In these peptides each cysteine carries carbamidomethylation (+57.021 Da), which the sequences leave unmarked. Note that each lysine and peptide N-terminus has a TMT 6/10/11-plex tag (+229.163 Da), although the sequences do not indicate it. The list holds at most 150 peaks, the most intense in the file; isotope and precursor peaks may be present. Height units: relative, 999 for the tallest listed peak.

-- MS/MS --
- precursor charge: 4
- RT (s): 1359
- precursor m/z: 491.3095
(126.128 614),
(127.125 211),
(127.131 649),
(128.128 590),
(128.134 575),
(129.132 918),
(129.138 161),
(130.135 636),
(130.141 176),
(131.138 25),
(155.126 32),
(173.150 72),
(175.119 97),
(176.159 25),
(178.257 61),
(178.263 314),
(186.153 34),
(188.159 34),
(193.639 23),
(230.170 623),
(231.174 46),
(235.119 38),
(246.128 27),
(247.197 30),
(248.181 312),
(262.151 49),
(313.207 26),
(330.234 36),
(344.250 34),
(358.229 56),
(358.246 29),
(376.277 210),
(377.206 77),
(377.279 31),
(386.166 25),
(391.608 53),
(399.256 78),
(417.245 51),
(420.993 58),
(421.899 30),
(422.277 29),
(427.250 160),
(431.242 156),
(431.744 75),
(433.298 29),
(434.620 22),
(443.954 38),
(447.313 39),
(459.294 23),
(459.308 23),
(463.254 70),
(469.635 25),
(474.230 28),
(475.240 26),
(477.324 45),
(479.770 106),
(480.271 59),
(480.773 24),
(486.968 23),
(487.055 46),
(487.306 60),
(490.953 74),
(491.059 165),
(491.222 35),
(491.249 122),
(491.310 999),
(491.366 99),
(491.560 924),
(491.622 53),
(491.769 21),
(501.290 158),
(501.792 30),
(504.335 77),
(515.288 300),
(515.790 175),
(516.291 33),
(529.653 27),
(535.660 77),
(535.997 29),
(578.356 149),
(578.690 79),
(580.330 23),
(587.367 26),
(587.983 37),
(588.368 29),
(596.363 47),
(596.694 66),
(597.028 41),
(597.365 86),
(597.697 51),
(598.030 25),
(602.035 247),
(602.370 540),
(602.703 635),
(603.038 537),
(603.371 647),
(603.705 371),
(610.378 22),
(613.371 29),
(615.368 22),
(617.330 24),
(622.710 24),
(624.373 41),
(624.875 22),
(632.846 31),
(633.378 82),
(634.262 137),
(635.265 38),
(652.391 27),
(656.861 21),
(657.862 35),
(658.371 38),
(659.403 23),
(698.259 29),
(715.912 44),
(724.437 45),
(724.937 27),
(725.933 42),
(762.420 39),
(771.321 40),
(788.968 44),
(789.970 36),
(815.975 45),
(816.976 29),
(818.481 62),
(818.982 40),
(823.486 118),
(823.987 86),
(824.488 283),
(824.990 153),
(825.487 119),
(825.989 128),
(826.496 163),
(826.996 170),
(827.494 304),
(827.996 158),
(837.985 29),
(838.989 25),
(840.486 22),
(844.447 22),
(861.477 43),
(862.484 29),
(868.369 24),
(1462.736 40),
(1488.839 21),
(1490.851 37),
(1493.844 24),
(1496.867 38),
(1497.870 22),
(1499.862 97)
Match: QKQKEEQK
Est. probability: 90%
Alternatives: none in contention
Modifications: only the fixed ones
Precursor mass error: +0.4 ppm
Matched intensity: 43%
Backbone bonds with an ion: 7 of 7
Residues the ladder does not order: none
Assigned peaks: parent++++ 491.310; parent++++ M+1 491.560; reporter ion 129.132; reporter ion 127.131; reporter ion 130.135; tag ion 230.170; reporter ion 126.128; reporter ion 128.128; reporter ion 128.134; reporter ion 127.125; y1 376.277; reporter ion 130.141; reporter ion 129.138; y3 633.378; y2 504.335; y2-NH3 487.306; b1 358.229; tag ion M+1 231.174; parent-NH3++++ 487.055; y6++ 624.373; y4 762.420; b5+++ 443.954; a1 330.234; y1 M+1 377.279; b3++ 422.277; b2++ 358.246; b7+++ 529.653; reporter ion 131.138; b6+++ 486.968; y6++ M+1 624.875; y3-H2O 615.368

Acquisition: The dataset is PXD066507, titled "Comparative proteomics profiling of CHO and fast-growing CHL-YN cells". Biological source: Cricetulus griseus. Experimental condition: tmt channels: CHO-K1-IgG cells, CHL-YN-IgG cells, lung tissue (triplicates); fraction: 12. The peptides result from digestion with trypsin. For these measurements the instrument was Orbitrap Fusion Lumos and fragmentation was done by HCD.